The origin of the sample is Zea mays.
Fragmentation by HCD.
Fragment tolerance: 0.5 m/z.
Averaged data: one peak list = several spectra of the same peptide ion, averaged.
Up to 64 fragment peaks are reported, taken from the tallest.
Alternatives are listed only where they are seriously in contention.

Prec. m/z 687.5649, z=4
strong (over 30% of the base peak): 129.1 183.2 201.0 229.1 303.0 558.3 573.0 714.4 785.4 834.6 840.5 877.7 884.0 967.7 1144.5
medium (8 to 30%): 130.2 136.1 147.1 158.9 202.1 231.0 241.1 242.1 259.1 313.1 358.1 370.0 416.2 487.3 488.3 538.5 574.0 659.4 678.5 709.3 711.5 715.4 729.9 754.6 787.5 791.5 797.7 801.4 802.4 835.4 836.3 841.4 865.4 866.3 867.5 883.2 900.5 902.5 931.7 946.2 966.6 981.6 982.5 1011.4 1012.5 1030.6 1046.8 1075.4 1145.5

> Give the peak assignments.
147.1 is y1, 303.0 is y3, 416.2 is y4, 558.3 is y6, 714.4 is y8, 785.4 is y9, 900.5 is y10, 1144.5 is y12, 573.0 is y12(2+), 729.9 is y15(2+), 787.5 is y16(2+), 902.5 is y18(2+), 711.5 is y21(3+), 840.5 is y24(3+), 229.1 is b2, 358.1 is b3, 802.4 is b14(2+), 129.1 is y1-H2O, 1011.4 is y11-H2O, 201.0 is a2, 487.3 is y5 or b4, 754.6 is y22(3+) or b21(3+), 834.6 is b24(3+) or y24-H2O(3+), 715.4 is y8+i, 1145.5 is y12+i

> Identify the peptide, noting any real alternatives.
VEEEEAKEDDDGKEDEDAGVAALGVK
Probability correct: 0.99
Other candidates: none found

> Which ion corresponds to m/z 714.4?
m/z 714.4 corresponds to y8, i.e. the last 8 residues (GVAALGVK), charge 1+.

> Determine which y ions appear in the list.
y1, y3, y4, y6, y8, y9, y10, y12, y15, y16, y18, y21 and y24.